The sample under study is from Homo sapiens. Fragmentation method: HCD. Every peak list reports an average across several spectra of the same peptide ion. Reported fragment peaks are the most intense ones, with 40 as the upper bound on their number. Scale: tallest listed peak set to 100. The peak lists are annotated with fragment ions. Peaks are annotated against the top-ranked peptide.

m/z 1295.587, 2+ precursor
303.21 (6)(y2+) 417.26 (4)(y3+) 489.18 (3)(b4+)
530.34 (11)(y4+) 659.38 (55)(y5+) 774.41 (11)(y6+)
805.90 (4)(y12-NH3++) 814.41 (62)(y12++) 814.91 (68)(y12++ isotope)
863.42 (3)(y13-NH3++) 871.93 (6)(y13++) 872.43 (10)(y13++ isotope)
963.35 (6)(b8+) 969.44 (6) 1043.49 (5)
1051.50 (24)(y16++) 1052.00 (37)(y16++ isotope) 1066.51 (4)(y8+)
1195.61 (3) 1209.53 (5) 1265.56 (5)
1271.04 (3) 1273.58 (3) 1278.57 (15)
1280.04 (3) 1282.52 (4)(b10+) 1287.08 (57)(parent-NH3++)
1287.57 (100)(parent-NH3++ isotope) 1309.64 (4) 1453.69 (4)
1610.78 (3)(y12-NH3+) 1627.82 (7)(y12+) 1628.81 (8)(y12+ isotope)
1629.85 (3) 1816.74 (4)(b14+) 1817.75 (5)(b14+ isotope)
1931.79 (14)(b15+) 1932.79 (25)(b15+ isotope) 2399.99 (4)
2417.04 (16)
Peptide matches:
- NMQDMVEDYRNKYEDEINKR | 99%
Mods: none | Formula: C107H168N32O39S2 | Calculated monoisotopic mass: 2589.1588 Da | Share of listed intensity explained: 87% | Bond coverage: 10 of 19 | From protein: Keratin, type II cytoskeletal 1 (KRT1, P04264) | Protein's organism: Homo sapiens